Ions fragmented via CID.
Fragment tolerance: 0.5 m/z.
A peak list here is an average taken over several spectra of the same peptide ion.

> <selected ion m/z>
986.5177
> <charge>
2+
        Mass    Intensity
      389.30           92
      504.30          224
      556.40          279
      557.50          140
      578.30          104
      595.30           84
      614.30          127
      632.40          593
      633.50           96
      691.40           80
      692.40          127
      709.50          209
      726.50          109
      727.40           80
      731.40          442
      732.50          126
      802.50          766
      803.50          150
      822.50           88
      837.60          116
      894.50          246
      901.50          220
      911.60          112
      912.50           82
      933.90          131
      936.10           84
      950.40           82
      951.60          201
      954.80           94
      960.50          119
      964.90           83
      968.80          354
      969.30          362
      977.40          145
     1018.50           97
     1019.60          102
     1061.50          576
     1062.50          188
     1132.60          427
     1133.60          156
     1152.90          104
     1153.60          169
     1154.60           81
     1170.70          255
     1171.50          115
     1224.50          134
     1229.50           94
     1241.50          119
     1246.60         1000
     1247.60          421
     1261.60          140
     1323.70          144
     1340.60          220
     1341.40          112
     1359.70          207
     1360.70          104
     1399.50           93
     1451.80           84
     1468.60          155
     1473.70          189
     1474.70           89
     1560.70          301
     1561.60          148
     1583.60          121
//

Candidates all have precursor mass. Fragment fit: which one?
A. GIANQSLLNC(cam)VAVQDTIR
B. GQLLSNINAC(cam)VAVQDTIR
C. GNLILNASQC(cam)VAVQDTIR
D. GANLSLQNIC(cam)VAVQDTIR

Option B, GQLLSNINAC(cam)VAVQDTIR. Matches (b and y ions) = 13 for A, 20 for B, 14 for C and 14 for D.

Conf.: 0.99
Annotation:
- y3, 389.30
- y4, 504.30
- y5, 632.40
- y6, 731.40
- y7, 802.50
- y8, 901.50
- y9, 1061.50
- y10, 1132.60
- y11, 1246.60
- y12, 1359.70
- y13, 1473.70
- y14, 1560.70
- y15^2, 837.60
- b7, 726.50
- b9, 911.60
- b11, 1170.70
- b12, 1241.50
- b13, 1340.60
- y5-18, 614.30
- b6-18, 595.30
- b8-18, 822.50
- b9-17, 894.50
- b11-17, 1153.60
- b12-17, 1224.50
- b13-17, 1323.70
- b14-17, 1451.80
- precursor-18^2, 977.40
- y5 isotope, 633.50
- y6 isotope, 732.50
- y7 isotope, 803.50
- b9 isotope, 912.50
- y9 isotope, 1062.50
- y10 isotope, 1133.60
- b11-17 isotope, 1154.60
- b11 isotope, 1171.50
- y11 isotope, 1247.60
- b13 isotope, 1341.40
- y12 isotope, 1360.70
- y13 isotope, 1474.70
- y14 isotope, 1561.60